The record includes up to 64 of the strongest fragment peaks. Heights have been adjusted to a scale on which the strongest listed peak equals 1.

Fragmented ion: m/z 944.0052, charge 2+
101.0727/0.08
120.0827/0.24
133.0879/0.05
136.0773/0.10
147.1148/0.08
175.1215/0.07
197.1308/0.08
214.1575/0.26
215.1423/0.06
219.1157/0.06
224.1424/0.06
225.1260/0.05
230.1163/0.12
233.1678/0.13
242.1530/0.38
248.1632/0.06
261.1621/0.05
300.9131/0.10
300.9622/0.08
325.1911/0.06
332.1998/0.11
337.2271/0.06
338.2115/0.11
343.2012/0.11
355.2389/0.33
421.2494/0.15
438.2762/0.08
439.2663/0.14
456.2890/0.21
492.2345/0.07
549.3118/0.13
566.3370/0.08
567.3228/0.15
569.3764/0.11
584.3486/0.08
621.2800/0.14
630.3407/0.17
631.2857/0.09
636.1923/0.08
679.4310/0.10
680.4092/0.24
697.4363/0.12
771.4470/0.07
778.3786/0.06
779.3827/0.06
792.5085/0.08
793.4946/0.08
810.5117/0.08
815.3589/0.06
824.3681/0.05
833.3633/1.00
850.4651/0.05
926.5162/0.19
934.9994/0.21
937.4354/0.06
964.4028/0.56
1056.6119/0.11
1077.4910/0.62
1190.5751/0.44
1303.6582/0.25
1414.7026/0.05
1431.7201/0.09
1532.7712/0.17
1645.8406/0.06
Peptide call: QLLTQLILMPDEDETK (very high, 99%)
Modifications: none
Formula: C82H139N19O29S
Precursor mass error: +13.3 ppm
Bonds covered: 12 of 15
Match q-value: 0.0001
Order taken from the database: Q1-L2, P10-D11, D13-E14
Peak labels: 147.1148 y1, 248.1632 y2, 492.2345 y4, 621.2800 y5, 833.3633 y7, 964.4028 y8, 1077.4910 y9, 1190.5751 y10, 1303.6582 y11, 1431.7201 y12, 1532.7712 y13, 242.1530 b2, 355.2389 b3, 456.2890 b4, 584.3486 b5, 697.4363 b6, 810.5117 b7, 815.3589 y7-H2O, 1414.7026 y12-NH3, 224.1424 b2-H2O, 225.1260 b2-NH3, 337.2271 b3-H2O, 338.2115 b3-NH3, 438.2762 b4-H2O, 566.3370 b5-H2O, 567.3228 b5-NH3, 680.4092 b6-NH3, 792.5085 b7-H2O, 793.4946 b7-NH3, 101.0727 a1, 214.1575 a2, 934.9994 parent-H2O++, 197.1308 int(LT-H2O), 215.1423 int(LT), 230.1163 int(TQ), 325.1911 int(LTQ-H2O), 343.2012 int(LTQ)

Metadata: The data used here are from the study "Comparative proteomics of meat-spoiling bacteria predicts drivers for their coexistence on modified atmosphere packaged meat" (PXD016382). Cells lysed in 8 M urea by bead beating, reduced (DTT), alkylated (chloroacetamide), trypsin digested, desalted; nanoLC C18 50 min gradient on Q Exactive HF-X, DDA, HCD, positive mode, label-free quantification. Conditions of this sample: material: bacterial cells; medium: meat simulation medium; time: exponential growth phase. Proteins were digested with trypsin. Measured on Q Exactive HF-X (HCD).